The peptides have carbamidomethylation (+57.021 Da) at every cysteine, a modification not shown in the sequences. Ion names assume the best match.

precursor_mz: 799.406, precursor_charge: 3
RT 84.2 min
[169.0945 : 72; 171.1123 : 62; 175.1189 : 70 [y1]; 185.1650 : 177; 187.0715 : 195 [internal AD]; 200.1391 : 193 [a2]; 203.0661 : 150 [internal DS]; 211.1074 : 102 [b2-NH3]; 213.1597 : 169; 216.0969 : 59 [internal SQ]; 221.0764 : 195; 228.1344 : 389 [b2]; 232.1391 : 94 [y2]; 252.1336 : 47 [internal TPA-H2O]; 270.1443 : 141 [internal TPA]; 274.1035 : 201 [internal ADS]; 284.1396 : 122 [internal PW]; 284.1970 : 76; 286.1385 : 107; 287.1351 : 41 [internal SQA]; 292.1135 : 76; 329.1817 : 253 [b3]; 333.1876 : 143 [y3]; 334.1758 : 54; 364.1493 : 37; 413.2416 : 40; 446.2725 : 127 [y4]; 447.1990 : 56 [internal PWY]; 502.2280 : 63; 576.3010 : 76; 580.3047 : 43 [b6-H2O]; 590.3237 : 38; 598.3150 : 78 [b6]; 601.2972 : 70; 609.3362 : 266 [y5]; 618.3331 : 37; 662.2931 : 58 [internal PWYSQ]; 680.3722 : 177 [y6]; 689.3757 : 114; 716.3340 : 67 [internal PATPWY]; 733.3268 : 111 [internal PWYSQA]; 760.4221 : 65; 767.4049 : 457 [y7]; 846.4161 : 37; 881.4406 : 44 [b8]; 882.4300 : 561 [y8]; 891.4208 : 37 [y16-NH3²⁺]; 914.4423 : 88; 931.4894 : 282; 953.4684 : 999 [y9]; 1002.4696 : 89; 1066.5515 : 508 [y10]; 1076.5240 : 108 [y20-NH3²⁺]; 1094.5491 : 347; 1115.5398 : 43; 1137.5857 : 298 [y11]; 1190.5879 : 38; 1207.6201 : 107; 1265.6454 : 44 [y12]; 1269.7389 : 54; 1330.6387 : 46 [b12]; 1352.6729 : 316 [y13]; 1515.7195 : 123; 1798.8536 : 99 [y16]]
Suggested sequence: NLTPATPWYSQAIADSAYITGR, 0.90
Elemental formula: C108H162N28O34 | Calculated monoisotopic mass: 2395.1808 Da | Cleavages seen: 17 of 21 | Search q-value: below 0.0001 | Species: Sordaria macrospora | Observed mass: 2395.196 Da | Order not fixed by the main ion series: N1-L2, P4-T6, P7-W8

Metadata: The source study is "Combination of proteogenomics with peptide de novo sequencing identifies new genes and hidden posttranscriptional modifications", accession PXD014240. The sample was prepared from Sordaria macrospora. The sample: strain: R19027 (wild type); genotype: wild type; genome: PRJNA391581; material: mycelium; time: 7 days; medium: BMM liquid medium; method: trypsin digestion, pH 8. Proteolysis: trypsin.